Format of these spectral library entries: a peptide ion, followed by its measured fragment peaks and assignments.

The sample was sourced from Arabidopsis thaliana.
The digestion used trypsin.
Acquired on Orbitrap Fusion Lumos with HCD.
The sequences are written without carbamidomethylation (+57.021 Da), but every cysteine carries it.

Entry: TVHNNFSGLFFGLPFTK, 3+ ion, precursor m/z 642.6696
159.1123: 3; 171.1122: 3 <internal-GL>; 173.1281: 3 <a2>; 175.1185: 3; 178.3482: 10;
183.1481: 3 <internal-LP-CO>; 185.1643: 8; 187.1072: 5; 201.1230: 3 <b2>; 205.0963: 4 <internal-FG>;
211.1434: 3 <internal-LP>; 213.1595: 4; 217.1332: 9 <internal-PF-CO>; 230.1493: 5 <y2-H2O>; 233.1644: 4 <internal-LF-CO>;
245.1279: 9 <internal-PF>; 248.1600: 17 <y2>; 252.1086: 3 <internal-HN>; 258.1437: 2 <internal-SGL>; 261.1589: 2 <internal-LF>;
267.1486: 17 <internal-FF-CO>; 268.1610: 3; 283.1437: 2; 295.1433: 4 <internal-FF>; 318.1807: 5 <internal-GLF>;
328.1659: 3 <internal-PFT-H2O>; 334.6613: 3; 338.1817: 7 <b3>; 340.1945: 3; 343.1731: 6;
346.1760: 12 <internal-PFT>; 352.1648: 7 <internal-FFG>; 366.1510: 2 <internal-HNN>; 377.2175: 2 <y3-H2O>; 395.2289: 5 <y3>;
405.2297: 5 <y7++>; 411.6813: 3; 420.1915: 2 <b8-H2O++>; 420.6873: 3 <b8-NH3++>; 429.2000: 3 <b8++>;
452.2255: 4 <b4>; 463.2319: 4; 471.7428: 5; 474.2707: 8 <y4-H2O>; 477.2292: 3 <b9-NH3++>;
480.2563: 8; 485.7392: 3 <b9++>; 492.2811: 100 <y4>; 516.2822: 3; 566.2676: 9 <b5>;
572.8264: 5; 578.2739: 4; 593.3386: 6; 605.3654: 11 <y5>; 625.3293: 3;
634.3303: 3; 635.3448: 2; 639.2896: 3; 657.2749: 4; 662.3868: 73 <y6>;
670.3384: 3; 685.3420: 3 <a6>; 691.3632: 4; 692.3211: 3; 695.3317: 2 <b6-H2O>;
696.3165: 3; 701.8622: 3; 706.4239: 5; 713.3367: 12 <b6>; 770.3569: 4;
777.4611: 9; 782.3629: 4 <b7-H2O>; 783.4139: 3; 795.4071: 3; 800.3697: 5 <b7>;
809.4554: 63 <y7>; 822.3623: 3; 823.3830: 3; 829.3975: 3 <a8>; 838.4290: 5;
839.3818: 19 <b8-H2O>; 857.3893: 45 <b8>; 857.5151: 3; 902.4744: 2; 926.4783: 2;
942.4786: 12 <a9>; 951.0034: 3; 951.5024: 5; 952.4762: 6; 953.4531: 9 <b9-NH3>;
956.5234: 31 <y8>; 970.4731: 47 <b9>; 997.0502: 3; 1046.5759: 3; 1047.0850: 4;
1089.5448: 3 <a10>; 1100.5315: 3; 1117.5405: 15 <b10>; 1126.6219: 4 <y10>; 1144.6388: 3
Conf.: secure, 99%

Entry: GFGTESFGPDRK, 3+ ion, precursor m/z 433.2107
120.0810: 99 <F immonium>; 129.1024: 10 <y1-H2O>; 130.0652: 2; 130.0864: 3 <y1-NH3>; 131.0817: 8 <internal-GT-CO>;
136.0759: 14; 141.0660: 11 <internal-GT-H2O>; 145.0974: 2; 147.1130: 6 <y1>; 157.1337: 3;
158.0925: 3; 159.0766: 10 <internal-GT>; 159.0922: 3; 173.0922: 2; 175.1191: 11;
177.1024: 100 <a2>; 178.3521: 3; 183.1128: 2; 185.0921: 3; 185.1652: 3;
191.0823: 4; 197.1289: 2; 199.0715: 4 <internal-ES-H2O>; 199.1803: 2; 200.1396: 5;
201.1232: 2; 203.1027: 4 <internal-TE-CO>; 204.1346: 3; 205.0975: 15 <b2>; 207.1130: 5;
215.1395: 3; 217.0820: 4 <internal-ES>; 218.1501: 2; 231.0974: 3 <internal-TE>; 235.1115: 2;
235.1447: 5; 242.1141: 4; 249.1236: 3; 258.1502: 4 <y4++>; 262.1197: 2 <b3>;
270.1089: 13 <internal-GPD>; 286.6618: 5 <y5++>; 288.1210: 2 <internal-GTE>; 303.2144: 13 <y2>; 322.1542: 2;
322.1882: 3; 333.1919: 5; 357.1417: 6; 360.1959: 5 <y6++>; 375.1532: 4 <internal-GTES>;
387.1990: 7; 403.7117: 10 <y7++>; 416.1971: 2; 417.1770: 2 <internal-FGPD>; 418.2401: 3 <y3>;
427.2036: 2 <precursor-H2O+++>; 444.2206: 18; 458.2213: 2; 459.2279: 10 <y8-H2O++>; 468.2340: 7 <y8++>;
476.2312: 6; 485.2486: 2; 486.2028: 2; 499.2831: 3; 504.2094: 3;
507.7363: 2; 510.2562: 2; 515.2939: 17 <y4>; 518.7572: 6 <y9++>; 529.2622: 3;
529.7561: 3; 536.2679: 2; 537.2673: 3; 538.2631: 15 <y10-H2O++>; 547.2684: 25 <y10++>;
554.3053: 3 <y5-H2O>; 555.2923: 2 <y5-NH3>; 561.2313: 4 <b6-H2O>; 572.3158: 53 <y5>; 584.3385: 2;
589.3185: 4; 591.2899: 9; 601.3649: 2; 602.3700: 4; 636.3157: 3;
637.3175: 6; 678.3223: 7; 680.3439: 3; 689.3253: 2; 694.3790: 2;
703.3599: 3; 707.3372: 2; 719.3833: 24 <y6>; 761.3765: 2; 765.4255: 3;
788.4049: 2 <y7-H2O>; 789.3853: 3 <y7-NH3>; 806.4154: 30 <y7>; 917.4471: 3 <y8-H2O>; 935.4568: 10 <y8>
Conf.: secure, 99%

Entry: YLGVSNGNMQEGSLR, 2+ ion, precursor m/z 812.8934
136.0752: 88 <Y immonium>; 136.1806: 3; 143.1177: 4 <internal-LG-CO>; 147.1129: 8; 157.0974: 5 <internal-GV>;
171.1132: 4 <internal-LG>; 175.1185: 26 <y1>; 178.3377: 12; 178.3574: 29; 183.9641: 4;
186.1253: 6; 187.1070: 5 <internal-VS>; 192.1005: 7; 202.0828: 6 <internal-SN>; 226.1192: 5 <internal-GVS-H2O>;
244.1297: 7 <internal-GVS>; 249.1321: 7; 249.1592: 82 <a2>; 259.6046: 5; 264.3210: 4;
277.1542: 56 <b2>; 279.0992: 6; 288.2047: 6 <y2>; 297.1550: 5; 334.1757: 68 <b3>;
405.2497: 18; 432.2560: 35 <y4>; 433.2534: 9; 511.0265: 5; 561.2977: 22 <y5>;
580.2325: 5; 672.3481: 5; 689.3564: 22 <y6>; 691.8484: 5; 759.3970: 8;
760.3896: 8; 791.3575: 5; 820.3968: 18 <y7>; 867.4296: 5; 934.4435: 14 <y8>;
961.4517: 5; 991.4580: 38 <y9>; 1084.5391: 10; 1088.4709: 6 <y10-NH3>; 1105.5078: 31 <y10>;
1174.5247: 8 <y11-H2O>; 1175.4948: 13; 1176.5238: 11; 1190.5793: 6; 1192.5349: 100 <y11>;
1248.5581: 7; 1291.6011: 6 <y12>; 1331.5917: 9 <y13-NH3>; 1348.6234: 45 <y13>
Conf.: secure, 99%